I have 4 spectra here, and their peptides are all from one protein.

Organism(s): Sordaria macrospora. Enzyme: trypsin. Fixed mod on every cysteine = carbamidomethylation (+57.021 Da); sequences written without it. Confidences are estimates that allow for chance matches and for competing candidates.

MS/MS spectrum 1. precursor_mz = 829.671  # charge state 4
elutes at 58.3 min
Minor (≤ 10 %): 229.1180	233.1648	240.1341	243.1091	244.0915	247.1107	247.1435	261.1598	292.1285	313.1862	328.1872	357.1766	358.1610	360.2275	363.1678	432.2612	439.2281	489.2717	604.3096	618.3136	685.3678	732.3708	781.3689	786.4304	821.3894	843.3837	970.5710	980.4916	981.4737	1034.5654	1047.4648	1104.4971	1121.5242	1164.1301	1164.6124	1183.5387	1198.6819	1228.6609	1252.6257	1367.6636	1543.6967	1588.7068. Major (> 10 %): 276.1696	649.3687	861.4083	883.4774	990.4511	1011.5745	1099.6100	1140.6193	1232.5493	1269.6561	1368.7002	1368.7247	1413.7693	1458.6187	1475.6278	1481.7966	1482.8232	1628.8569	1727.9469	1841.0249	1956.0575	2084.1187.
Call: FKGVGDQEEGGQQDLVFIVEEKPHPLYTR
How sure: 99%
Peak identities: 229.1180 [internal DL] | 233.1648 [internal FI-CO] | 243.1091 [internal GGQ] | 244.0915 [internal DQ] | 247.1435 [internal VF] | 261.1598 [internal FI] | 276.1696 [b2] | 328.1872 [internal DLV] | 357.1766 [internal QDL] | 358.1610 [internal VEE] | 360.2275 [internal LVF] | 432.2612 [b4] | 439.2281 [y3] | 489.2717 [internal FIVE] | 604.3096 [b6] | 649.3687 [y5] | 732.3708 [b7] | 786.4304 [y6] | 843.3837 [b8-H2O] | 861.4083 [b8] | 883.4774 [y7] | 990.4511 [b9] | 1011.5745 [y8] | 1047.4648 [b10] | 1104.4971 [b11] | 1140.6193 [y9] | 1232.5493 [b12] | 1252.6257 [y10-NH3] | 1269.6561 [y10] | 1368.7247 [y11] | 1458.6187 [b14-NH3] | 1475.6278 [b14] | 1481.7966 [y12] | 1588.7068 [b15] | 1628.8569 [y13] | 1727.9469 [y14] | 1841.0249 [y15] | 1956.0575 [y16] | 2084.1187 [y17]

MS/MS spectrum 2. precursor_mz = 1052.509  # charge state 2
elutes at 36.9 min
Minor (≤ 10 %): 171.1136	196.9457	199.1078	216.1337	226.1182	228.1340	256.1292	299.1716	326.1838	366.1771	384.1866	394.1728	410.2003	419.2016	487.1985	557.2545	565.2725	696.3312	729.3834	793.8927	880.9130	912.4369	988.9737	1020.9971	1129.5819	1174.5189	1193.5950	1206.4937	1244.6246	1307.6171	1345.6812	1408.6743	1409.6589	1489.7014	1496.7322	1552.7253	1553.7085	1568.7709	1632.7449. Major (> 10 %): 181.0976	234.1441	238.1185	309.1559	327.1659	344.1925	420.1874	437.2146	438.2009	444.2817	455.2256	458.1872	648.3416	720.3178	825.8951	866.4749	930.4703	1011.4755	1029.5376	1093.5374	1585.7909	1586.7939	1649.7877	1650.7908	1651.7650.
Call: AGPTQPGSTDVYPGQGM(+15.99)PISK
How sure: 99%
Peak identities: 171.1136 [internal PT-CO] | 181.0976 [internal PT-H2O] | 199.1078 [internal PT] | 216.1337 [y2-H2O] | 226.1182 [b3] | 234.1441 [y2] | 238.1185 [internal GPT-H2O] | 256.1292 [internal GPT] | 299.1716 [a4] | 309.1559 [b4-H2O] | 327.1659 [b4] | 384.1866 [internal GPTQ] | 437.2146 [b5-H2O] | 438.2009 [b5-NH3] | 444.2817 [y4] | 455.2256 [b5] | 458.1872 [internal PGSTD] | 487.1985 [internal PGQGM(+15.99)] | 557.2545 [internal PGSTDV] | 648.3416 [y6] | 696.3312 [b8] | 866.4749 [y9-CH4SO] | 880.9130 [y17-NH3 2+] | 930.4703 [y9] | 1011.4755 [b11] | 1029.5376 [y10-CH4SO] | 1093.5374 [y10] | 1174.5189 [b12] | 1307.6171 [y12] | 1408.6743 [y13] | 1552.7253 [y15] | 1585.7909 [y16-CH4SO] | 1586.7939 [y16-CH4SO iso1] | 1632.7449 [y16-NH3] | 1649.7877 [y16] | 1650.7908 [y16 iso1]

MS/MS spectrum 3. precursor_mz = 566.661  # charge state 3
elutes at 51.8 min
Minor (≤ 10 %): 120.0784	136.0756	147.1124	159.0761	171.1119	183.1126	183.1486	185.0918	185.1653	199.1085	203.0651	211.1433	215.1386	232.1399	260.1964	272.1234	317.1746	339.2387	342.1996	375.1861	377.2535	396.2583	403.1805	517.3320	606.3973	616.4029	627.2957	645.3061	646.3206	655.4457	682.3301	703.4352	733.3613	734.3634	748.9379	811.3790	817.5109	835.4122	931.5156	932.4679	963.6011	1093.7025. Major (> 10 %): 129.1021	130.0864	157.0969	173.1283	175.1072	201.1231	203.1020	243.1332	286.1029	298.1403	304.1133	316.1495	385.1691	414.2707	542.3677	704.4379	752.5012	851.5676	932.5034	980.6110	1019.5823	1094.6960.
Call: TTSDTVLEVPIKPGLK
How sure: 99%
Peak identities: 129.1021 [y1-H2O] | 130.0864 [y1-NH3] | 147.1124 [y1] | 171.1119 [internal GL] | 175.1072 [a2] | 183.1486 [internal PI-CO] | 185.0918 [b2-H2O] | 203.0651 [internal SD] | 203.1020 [b2] | 211.1433 [internal PI] | 215.1386 [internal LE-CO] | 243.1332 [internal LE] | 260.1964 [y2] | 272.1234 [b3-H2O] | 286.1029 [internal TSD-H2O] | 304.1133 [internal TSD] | 339.2387 [internal PIK] | 342.1996 [internal VLE] | 396.2583 [y4-H2O] | 403.1805 [internal SDTV] | 414.2707 [y4] | 542.3677 [y5] | 606.3973 [internal PIKPGL] | 655.4457 [y6] | 752.5012 [y7] | 851.5676 [y8] | 980.6110 [y9] | 1093.7025 [y10]
Another precursor seems to contribute: LSDLSVGTVIK/2 at m/z 566.34, with 201.1231 [b2] | 316.1495 [b3] | 517.3320 [y5] | 616.4029 [y6] | 703.4352 [y7]

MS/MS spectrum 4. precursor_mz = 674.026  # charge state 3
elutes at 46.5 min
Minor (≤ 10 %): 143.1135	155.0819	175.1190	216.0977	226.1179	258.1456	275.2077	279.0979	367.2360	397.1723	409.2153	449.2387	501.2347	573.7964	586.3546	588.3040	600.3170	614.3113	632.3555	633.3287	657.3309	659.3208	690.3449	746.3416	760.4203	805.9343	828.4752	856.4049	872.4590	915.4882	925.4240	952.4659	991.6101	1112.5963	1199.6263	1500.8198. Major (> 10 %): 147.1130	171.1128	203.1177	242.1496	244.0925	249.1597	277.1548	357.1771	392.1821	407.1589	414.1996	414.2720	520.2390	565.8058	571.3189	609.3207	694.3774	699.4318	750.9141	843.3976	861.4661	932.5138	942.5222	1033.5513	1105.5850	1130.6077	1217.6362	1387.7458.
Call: LYDQLGISPTATQDEIKK
How sure: 99%
Peak identities: 147.1130 [y1] | 171.1128 [internal LG] | 216.0977 [internal DQ-CO] | 244.0925 [internal DQ] | 249.1597 [a2] | 258.1456 [internal GIS] | 275.2077 [y2] | 277.1548 [b2] | 279.0979 [internal YD] | 357.1771 [internal DQL] | 392.1821 [b3] | 407.1589 [internal YDQ] | 414.1996 [internal DQLG] | 520.2390 [b4] | 565.8058 [y10 2+] | 600.3170 [y11-H2O 2+] | 609.3207 [y11 2+] | 632.3555 [y5] | 633.3287 [b5] | 690.3449 [b6] | 694.3774 [y13 2+] | 750.9141 [y14 2+] | 760.4203 [y6] | 805.9343 [y15-H2O 2+] | 861.4661 [y7] | 872.4590 [y16 2+] | 915.4882 [y8-NH3] | 932.5138 [y8] | 1033.5513 [y9] | 1112.5963 [y10-H2O] | 1130.6077 [y10] | 1199.6263 [y11-H2O] | 1217.6362 [y11] | 1387.7458 [y13] | 1500.8198 [y14]
Another precursor seems to contribute: LQYNEITAPGIK/2 at m/z 673.87, with 242.1496 [b2] | 414.2720 [y4] | 586.3546 [y6] | 942.5222 [y9] | 1105.5850 [y10]

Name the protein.
J domain-containing protein (SMACR_02583, A0A8S8ZZF1).

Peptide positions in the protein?
LYDQLGISPTATQDEIKK (7-24), TTSDTVLEVPIKPGLK (201-216), FKGVGDQEEGGQQDLVFIVEEKPHPLYTR (223-251), AGPTQPGSTDVYPGQGMPISK (288-308).

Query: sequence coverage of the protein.
Sequence coverage is 25% (84 of 340 residues).